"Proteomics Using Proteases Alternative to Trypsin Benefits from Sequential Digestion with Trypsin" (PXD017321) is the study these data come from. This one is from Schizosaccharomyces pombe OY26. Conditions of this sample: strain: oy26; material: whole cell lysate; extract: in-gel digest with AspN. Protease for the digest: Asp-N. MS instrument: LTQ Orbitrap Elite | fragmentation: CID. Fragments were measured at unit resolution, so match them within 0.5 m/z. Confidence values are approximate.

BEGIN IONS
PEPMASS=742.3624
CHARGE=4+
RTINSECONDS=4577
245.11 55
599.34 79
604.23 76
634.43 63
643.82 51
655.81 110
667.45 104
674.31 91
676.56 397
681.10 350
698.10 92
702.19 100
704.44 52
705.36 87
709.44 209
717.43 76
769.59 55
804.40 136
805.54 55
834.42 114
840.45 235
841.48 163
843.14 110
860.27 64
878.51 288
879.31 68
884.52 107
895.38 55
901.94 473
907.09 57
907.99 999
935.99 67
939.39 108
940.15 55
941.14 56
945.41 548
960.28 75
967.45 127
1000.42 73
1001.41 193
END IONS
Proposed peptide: DEAESGRIQAKNHLESYAYSLRNSLD - 0.99
Elemental formula: C125H196N38O46
Calculated monoisotopic mass: 2965.4166 Da
Precursor mass error: +1.3 ppm
Cleavages seen: 9 of 25
Labelled peaks: 604.23 = y5, 717.43 = y6, 804.40 = y7, 967.45 = y8, 709.44 = y12 2+, 834.42 = y14 2+, 884.52 = y23 3+, 245.11 = b2, 1000.42 = b18 2+, 667.45 = b18 3+, 945.41 = b25 3+, 878.51 = b23 3+ or y23-H2O 3+, 805.54 = y7 M+1